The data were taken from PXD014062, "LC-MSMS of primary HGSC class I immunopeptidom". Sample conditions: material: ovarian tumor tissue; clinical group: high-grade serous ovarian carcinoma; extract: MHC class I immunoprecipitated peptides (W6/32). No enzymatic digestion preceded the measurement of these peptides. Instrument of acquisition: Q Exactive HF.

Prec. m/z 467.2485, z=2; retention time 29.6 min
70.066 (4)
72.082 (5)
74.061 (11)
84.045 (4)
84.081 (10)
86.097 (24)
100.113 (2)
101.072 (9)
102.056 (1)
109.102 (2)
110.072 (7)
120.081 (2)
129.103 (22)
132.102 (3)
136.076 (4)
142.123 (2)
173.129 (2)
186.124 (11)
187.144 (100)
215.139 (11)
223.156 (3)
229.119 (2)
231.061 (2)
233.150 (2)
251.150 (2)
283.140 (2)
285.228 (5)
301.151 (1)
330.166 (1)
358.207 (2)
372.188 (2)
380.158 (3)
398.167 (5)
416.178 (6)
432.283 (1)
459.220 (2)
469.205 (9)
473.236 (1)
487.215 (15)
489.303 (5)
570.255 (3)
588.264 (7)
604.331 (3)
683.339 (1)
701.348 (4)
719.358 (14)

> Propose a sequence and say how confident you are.
TLDDGKATL
ID confidence: almost certain

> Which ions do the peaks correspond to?
74.061 a(1), 84.081 immonium K-NH3, 86.097 immonium L/I, 132.102 y(1), 186.124 int(GK), 187.144 a(2), 215.139 b(2), 229.119 int(LD), 231.061 int(DD), 233.150 y(2), 301.151 int(DGK), 330.166 b(3), 358.207 int(GKAT), 372.188 int(DGKA), 416.178 int(DDGK), 432.283 y(4), 489.303 y(5), 604.331 y(6), 683.339 b(7)-H2O, 701.348 b(7), 719.358 y(7)

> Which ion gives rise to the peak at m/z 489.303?
m/z 489.303, ion y(5), the last 5 residues (GKATL), charge 1+.

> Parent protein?
Paired box protein Pax-8 (PAX8, Q06710), residues 270 to 278.

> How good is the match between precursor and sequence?
The computed m/z is 467.2480; the error is therefore +1.0 ppm.